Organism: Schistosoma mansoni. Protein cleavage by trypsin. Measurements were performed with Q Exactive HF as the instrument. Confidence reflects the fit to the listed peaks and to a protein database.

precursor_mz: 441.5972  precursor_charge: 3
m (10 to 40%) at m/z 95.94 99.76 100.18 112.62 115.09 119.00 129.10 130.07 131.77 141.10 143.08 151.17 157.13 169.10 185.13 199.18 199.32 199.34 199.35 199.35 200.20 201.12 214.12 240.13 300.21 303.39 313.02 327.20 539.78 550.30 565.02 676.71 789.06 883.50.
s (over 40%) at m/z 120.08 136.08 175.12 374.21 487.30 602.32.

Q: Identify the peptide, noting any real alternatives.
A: AAAIIPALDLAQR
Assignment confidence: 99%

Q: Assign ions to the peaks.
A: 175.12 = y1, 374.21 = y3, 487.30 = y4, 602.32 = y5, 883.50 = y8, 143.08 = b2, 214.12 = b3, 327.20 = b4, 115.09 = a2, 141.10 = int. PA-CO, 157.13 = int. AI-CO, 169.10 = int. PA, 185.13 = int. AI

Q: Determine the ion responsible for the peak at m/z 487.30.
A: m/z 487.30 represents y4, namely the last 4 residues (LAQR), charge 1+.

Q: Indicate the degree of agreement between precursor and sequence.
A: Calculated m/z 441.5979 implies an error of -1.5 ppm.

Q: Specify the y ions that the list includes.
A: y1, y3, y4, y5 and y8.

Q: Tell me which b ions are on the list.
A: b2, b3 and b4.